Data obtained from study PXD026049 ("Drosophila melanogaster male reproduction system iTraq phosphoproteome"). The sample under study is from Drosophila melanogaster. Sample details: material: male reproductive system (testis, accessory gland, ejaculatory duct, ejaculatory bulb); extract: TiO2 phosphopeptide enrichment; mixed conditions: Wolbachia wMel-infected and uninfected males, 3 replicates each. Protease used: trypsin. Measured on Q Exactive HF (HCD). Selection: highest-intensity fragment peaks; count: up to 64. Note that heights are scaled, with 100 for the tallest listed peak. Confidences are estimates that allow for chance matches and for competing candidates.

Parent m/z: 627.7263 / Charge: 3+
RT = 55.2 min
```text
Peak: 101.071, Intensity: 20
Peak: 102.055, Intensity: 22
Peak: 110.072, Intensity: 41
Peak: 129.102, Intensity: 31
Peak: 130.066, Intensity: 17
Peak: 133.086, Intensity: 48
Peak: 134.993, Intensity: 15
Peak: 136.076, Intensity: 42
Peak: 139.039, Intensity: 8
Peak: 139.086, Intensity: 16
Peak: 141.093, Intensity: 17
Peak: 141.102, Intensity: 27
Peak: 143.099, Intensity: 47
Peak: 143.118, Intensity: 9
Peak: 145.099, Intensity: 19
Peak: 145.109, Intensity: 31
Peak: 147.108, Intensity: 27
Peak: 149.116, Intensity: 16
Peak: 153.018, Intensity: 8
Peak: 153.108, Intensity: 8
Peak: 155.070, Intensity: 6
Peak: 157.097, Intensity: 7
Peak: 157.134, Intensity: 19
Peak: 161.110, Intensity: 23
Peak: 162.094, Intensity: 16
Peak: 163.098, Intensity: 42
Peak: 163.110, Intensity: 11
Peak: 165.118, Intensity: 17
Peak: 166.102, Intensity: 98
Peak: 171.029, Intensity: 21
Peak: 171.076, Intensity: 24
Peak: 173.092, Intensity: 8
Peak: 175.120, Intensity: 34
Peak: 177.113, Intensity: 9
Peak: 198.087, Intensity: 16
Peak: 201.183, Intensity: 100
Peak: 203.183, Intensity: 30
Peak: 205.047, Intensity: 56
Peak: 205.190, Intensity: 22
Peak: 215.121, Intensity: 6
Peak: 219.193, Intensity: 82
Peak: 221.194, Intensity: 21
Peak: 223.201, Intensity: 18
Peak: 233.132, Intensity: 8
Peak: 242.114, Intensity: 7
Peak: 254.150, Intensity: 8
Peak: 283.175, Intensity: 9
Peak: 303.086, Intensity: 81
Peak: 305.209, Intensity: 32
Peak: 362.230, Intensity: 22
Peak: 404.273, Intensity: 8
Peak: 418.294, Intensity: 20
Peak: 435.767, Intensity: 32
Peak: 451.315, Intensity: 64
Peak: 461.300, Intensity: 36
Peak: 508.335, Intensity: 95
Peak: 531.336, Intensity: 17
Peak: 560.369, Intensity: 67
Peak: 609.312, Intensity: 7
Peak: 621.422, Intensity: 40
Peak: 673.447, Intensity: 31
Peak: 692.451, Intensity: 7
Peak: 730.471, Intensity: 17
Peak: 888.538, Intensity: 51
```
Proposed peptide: [iTRAQ8plex]-GVVIGTGLSTAIGK[iTRAQ8plex] - high, 99%
Mass error: +0.8 ppm | Intensity explained: 26% | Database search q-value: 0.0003 | Protein match: Calcium-transporting ATPase sarcoplasmic/endoplasmic reticulum type (SERCA, P22700) | Location: 221-234 | Protein's organism: Drosophila melanogaster | Order taken from the database: T6-G7, L8-T10
Labelled peaks:
| m/z | ion |
|---|---|
| 305.209 | tag ion |
| 362.230 | b1 |
| 451.315 | y1 |
| 461.300 | b2 |
| 508.335 | y2 |
| 560.369 | b3 |
| 621.422 | y3 |
| 673.447 | b4 |
| 692.451 | y4 |
| 730.471 | b5 |
| 888.538 | b7 |